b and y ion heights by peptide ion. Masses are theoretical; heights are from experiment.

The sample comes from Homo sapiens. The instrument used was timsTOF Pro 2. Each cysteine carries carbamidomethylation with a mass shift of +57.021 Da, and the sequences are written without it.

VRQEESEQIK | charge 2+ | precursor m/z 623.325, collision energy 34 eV
260.197   6646 "y2" | 513.278   5522 "b4" | 517.298   5244 "y4"
604.330   5596 "y5" | 642.321   4126 "b5" | 729.353   4197 "b6"
733.373   3147 "y6" | 858.395   6572 "b7" | 986.454   10000 "b8"
990.474   5312 "y8" | 1099.538   769 "b9"

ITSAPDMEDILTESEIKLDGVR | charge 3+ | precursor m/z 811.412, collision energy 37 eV
215.139   5083 "b2" | 331.209   3264 "y3" | 373.208   3596 "b4"
446.236   3555 "y4" | 559.320   2025 "y5" | 573.312   3884 "y10^2"
585.288   2148 "b6" | 680.378   3801 "y12^2" | 687.415   4380 "y6"
716.328   2520 "b7" | 794.433   2769 "y14^2" | 800.499   2273 "y7"
858.954   3967 "y15^2" | 924.475   2396 "y16^2" | 929.541   2231 "y8"
981.988   3098 "y17^2" | 1016.573   1074 "y9" | 1030.514   10000 "y18^2"
1066.033   4050 "y19^2" | 1073.482   1488 "b10" | 1080.025   3057 "b20^2"
1109.549   6611 "y20^2" | 1145.616   2067 "y10" | 1160.073   2603 "y21^2"
1186.566   2561 "b11" | 1246.664   2852 "y11" | 1359.748   868 "y12"
1472.832   2976 "y13"

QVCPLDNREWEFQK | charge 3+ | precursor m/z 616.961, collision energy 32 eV
275.171   1565 "y2" | 388.165   2239 "b3" | 485.218   3252 "b4"
551.282   2025 "y4" | 556.761   1533 "b9^2" | 568.778   4141 "y8^2"
626.291   3066 "y9^2" | 649.801   2208 "b10^2" | 682.833   2822 "y10^2"
714.322   2056 "b11^2" | 731.360   10000 "y11^2" | 737.362   1779 "y5"
811.375   3528 "y12^2" | 851.886   3557 "b13^2" | 860.909   2025 "y13^2"
866.404   2025 "y6" | 1136.548   1411 "y8" | 1251.575   307 "y9"
1461.712   706 "y11"

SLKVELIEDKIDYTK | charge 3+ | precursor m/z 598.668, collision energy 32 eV
329.218   2233 "b3" | 411.224   8662 "y3" | 526.251   5269 "y4"
557.329   10000 "b5" | 639.335   6338 "y5" | 670.413   3660 "b6"
783.497   4644 "b7" | 797.440   6694 "y13^2" | 824.446   2411 "b14^2"
882.457   8569 "y7" | 1011.499   2678 "y8" | 1124.583   5356 "y9"
1237.667   6069 "y10"

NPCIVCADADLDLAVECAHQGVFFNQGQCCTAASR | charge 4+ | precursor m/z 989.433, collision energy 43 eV
262.151   3320 "y2" | 333.188   2891 "y3" | 372.134   2344 "b3"
404.225   3672 "y4" | 413.171   5430 "y7^2" | 485.218   3008 "b4"
505.273   2070 "y5" | 569.740   3086 "y10^2" | 584.286   5312 "b5"
626.761   4102 "y11^2" | 665.304   3945 "y6" | 700.296   3945 "y12^2"
744.317   1992 "b6" | 773.830   6836 "y13^2" | 815.354   3203 "b7"
823.364   2461 "y14^2" | 825.334   3867 "y7" | 915.904   2969 "y16^2"
930.381   2344 "b8" | 953.393   1836 "y8" | 1001.418   2773 "b9"
1010.414   4453 "y9" | 1019.952   10000 "y18^2" | 1099.968   4961 "y19^2"
1116.445   4336 "b10" | 1126.990   4062 "b20^2" | 1138.473   3008 "y10"
1155.501   2734 "b21^2" | 1164.489   2070 "y20^2" | 1205.035   5195 "b22^2"
1214.023   3984 "y21^2" | 1249.542   3789 "y22^2" | 1252.516   1680 "y11"
1278.569   3281 "b23^2" | 1306.084   1445 "y23^2" | 1344.556   1953 "b12"
1352.104   3008 "b24^2" | 1363.597   2812 "y24^2" | 1399.584   781 "y12"
1409.125   2539 "b25^2" | 1477.653   4492 "y26^2" | 1501.665   2344 "b27^2"
1528.677   2891 "b14" | 1546.653   1562 "y13" | 1565.694   352 "b28^2"